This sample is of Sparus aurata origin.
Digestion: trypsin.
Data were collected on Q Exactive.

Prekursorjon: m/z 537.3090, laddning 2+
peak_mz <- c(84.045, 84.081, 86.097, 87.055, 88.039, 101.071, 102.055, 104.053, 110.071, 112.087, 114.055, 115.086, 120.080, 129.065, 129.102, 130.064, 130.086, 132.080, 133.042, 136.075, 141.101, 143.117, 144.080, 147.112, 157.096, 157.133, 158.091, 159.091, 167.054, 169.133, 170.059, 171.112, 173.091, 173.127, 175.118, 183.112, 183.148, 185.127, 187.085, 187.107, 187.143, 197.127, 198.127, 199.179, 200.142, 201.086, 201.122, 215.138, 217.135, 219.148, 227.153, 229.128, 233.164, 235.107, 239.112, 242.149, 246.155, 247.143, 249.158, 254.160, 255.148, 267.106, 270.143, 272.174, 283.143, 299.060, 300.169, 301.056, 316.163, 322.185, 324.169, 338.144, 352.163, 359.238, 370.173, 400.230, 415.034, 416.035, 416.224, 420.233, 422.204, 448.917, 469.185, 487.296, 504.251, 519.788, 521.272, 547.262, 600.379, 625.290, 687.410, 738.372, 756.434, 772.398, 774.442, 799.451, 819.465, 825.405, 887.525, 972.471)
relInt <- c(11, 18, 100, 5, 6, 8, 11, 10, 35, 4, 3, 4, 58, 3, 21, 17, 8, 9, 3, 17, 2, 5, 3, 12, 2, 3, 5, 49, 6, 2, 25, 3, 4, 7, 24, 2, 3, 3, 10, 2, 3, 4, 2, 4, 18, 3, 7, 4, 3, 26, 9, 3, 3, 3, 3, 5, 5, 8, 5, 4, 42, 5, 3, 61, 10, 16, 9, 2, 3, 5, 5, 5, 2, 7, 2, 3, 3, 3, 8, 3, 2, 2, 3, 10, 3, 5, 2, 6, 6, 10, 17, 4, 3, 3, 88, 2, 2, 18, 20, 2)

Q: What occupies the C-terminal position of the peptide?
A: Arginine, written R.

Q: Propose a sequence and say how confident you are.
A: WLSSLQIAR
Assignment confidence: very strong, 99%

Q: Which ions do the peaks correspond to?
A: y1 = 175.12, y2 = 246.16, y3 = 359.24, y4 = 487.30, y5 = 600.38, y6 = 687.41, y7 = 774.44, y8 = 887.53, b2 = 300.17, y1-NH3 = 158.09, y2-NH3 = 229.13, y7-H2O = 756.43, a2 = 272.17, imm(Q-NH3) = 84.05, imm(L/I) = 86.10, imm(Q) = 101.07, imm(R-NH3) = 112.09, imm(W) = 159.09

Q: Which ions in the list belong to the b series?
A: b2.

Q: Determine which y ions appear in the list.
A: y1, y2, y3, y4, y5, y6, y7 and y8.

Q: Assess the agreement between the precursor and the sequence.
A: The calculated m/z equals 537.3087; accordingly, the error equals +0.5 ppm.

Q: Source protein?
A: AIG1-type G domain-containing protein (A0A671U0M7), residues 792 to 800; the same sequence is also encoded elsewhere (other genes: 1).